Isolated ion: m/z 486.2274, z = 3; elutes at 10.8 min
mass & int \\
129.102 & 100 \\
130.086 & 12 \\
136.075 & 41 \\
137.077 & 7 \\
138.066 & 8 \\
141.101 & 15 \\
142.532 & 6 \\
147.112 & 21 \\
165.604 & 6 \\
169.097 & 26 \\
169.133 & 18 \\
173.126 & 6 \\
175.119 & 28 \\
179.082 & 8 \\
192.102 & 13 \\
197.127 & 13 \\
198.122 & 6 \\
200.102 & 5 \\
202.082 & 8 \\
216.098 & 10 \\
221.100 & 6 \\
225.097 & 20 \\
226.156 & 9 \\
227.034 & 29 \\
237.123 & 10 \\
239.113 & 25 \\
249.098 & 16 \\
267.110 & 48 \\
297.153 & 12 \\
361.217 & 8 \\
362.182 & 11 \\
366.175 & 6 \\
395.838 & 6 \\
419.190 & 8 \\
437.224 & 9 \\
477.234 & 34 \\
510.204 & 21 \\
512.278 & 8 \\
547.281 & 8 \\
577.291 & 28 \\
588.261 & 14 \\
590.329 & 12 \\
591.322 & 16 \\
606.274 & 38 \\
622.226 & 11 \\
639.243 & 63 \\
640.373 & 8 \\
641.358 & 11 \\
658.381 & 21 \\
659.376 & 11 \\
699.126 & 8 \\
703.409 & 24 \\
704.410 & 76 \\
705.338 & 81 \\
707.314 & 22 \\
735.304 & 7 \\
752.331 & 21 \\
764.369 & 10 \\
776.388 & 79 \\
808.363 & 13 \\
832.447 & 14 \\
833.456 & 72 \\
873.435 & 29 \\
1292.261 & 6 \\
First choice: SHNGNELVESNEK [high, 99%]
Mods: none
Molecular formula: C58H93N19O25
Calculated monoisotopic mass: 1455.6590 Da
Matched intensity: 33%
Cleavages seen: 7 of 12
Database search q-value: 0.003
Species: Homo sapiens
Precursor neutral mass: 1455.660 Da
Peak labels:
147.11: y1
477.23: y4
606.27: y5
705.34: y6
225.10: b2
510.20: b5
639.24: b6
752.33: b7
129.10: y1-H2O
130.09: y1-NH3
588.26: y5-H2O
622.23: b6-NH3
735.30: b7-NH3
Probable co-eluting peptide: VPAQSESVR, 2+, precursor 486.76. Ions: y1 175.12, b2 197.13, y3 361.22, y5 577.29, y7 776.39, y8 873.44

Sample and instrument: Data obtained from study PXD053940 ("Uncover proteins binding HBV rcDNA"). Species of origin: Homo sapiens. Sample conditions: strain: HepG2-NTCP-K7; material: cell extract; time: 5 min; extract: streptavidin bead pull-down, urea elution. Cleaved with trypsin. Spectra were recorded on Orbitrap Exploris 480 using HCD fragmentation.